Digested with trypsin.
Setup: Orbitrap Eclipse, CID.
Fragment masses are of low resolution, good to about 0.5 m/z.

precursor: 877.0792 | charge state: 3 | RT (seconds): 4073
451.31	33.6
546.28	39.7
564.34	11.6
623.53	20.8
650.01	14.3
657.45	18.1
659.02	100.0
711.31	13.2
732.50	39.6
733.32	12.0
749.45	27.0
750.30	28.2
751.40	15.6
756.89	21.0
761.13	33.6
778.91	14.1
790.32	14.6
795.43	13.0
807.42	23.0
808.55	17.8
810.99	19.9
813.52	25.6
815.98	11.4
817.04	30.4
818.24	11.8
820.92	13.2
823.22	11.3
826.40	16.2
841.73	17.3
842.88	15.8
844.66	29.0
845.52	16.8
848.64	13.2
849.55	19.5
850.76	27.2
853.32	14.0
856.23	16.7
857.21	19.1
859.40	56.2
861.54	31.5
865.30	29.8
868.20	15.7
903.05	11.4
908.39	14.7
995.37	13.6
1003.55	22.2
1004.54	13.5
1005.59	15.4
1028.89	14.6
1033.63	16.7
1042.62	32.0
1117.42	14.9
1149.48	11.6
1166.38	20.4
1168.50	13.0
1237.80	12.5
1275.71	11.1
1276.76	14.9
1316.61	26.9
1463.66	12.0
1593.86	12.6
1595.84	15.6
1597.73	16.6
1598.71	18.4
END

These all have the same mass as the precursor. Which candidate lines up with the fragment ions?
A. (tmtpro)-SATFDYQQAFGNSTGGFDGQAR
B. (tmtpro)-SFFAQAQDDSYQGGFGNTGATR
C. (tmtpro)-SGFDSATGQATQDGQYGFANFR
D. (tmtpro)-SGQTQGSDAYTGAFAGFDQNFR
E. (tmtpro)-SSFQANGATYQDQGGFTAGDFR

A

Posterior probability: 0.99
Marked peaks:
| m/z | ion |
|---|---|
| 546.28 | y5 |
| 564.34 | b3 |
| 657.45 | y13 2+ |
| 659.02 | b9 2+ |
| 711.31 | b4 |
| 732.50 | b10 2+ |
| 750.30 | y7 |
| 751.40 | y7 iso1 |
| 756.89 | y15 2+ |
| 761.13 | b11 2+ |
| 790.32 | y8-NH3 |
| 807.42 | y8 |
| 820.92 | y16 2+ |
| 826.40 | b5 |
| 861.54 | b13 2+ |
| 908.39 | y9 |
| 995.37 | y10 |
| 1033.63 | y19 2+ or b17-H2O 2+ |
| 1042.62 | b17 2+ |
| 1117.42 | b7 |
| 1166.38 | y12 |
| 1316.61 | b9 |
| 1463.66 | b10 |